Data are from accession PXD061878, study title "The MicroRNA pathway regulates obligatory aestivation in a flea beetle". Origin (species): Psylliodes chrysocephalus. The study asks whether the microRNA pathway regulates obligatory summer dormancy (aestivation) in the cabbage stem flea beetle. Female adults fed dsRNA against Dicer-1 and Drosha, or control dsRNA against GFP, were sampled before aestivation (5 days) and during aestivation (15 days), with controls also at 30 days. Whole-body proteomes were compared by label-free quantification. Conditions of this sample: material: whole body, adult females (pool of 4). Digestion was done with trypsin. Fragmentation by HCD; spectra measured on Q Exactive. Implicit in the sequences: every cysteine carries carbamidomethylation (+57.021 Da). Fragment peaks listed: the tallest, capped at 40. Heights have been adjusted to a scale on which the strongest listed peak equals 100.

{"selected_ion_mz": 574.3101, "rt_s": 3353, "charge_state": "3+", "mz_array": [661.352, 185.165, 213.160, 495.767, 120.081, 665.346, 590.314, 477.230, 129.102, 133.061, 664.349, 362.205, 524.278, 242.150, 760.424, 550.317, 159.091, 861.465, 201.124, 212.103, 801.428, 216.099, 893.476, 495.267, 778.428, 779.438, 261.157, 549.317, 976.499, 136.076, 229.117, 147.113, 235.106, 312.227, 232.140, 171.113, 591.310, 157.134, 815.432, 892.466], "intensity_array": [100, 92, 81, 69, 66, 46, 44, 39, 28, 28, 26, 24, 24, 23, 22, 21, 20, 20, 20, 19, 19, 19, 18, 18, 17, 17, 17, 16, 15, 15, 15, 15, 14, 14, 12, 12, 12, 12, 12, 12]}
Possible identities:
- VLVATNFDTVALDTNK, probability 0.99
Modifications: none
Formula: C76H125N19O26
Theoretical neutral mass: 1719.9043 Da
Share of listed intensity explained: 58%
Cleavages seen: 11 of 15
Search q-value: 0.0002
From protein: Protein disulfide-isomerase (PSYICH_LOCUS9341, A0A9P0GF67)
Position in protein: 372-387
Protein's organism: Psylliodes chrysocephalus
Observed mass: 1719.908 Da
Order not shown by the fragments: V1-L2, A4-F7
Ion assignments: 147.11 -> y1; 261.16 -> y2; 362.21 -> y3; 477.23 -> y4; 590.31 -> y5; 661.35 -> y6; 760.42 -> y7; 861.47 -> y8; 976.50 -> y9; 213.16 -> b2; 312.23 -> b3; 129.10 -> y1-H2O; 185.17 -> a2; 171.11 -> VA internal; 201.12 -> TV internal; 216.10 -> TN internal; 229.12 -> LD internal; 120.08 -> immonium F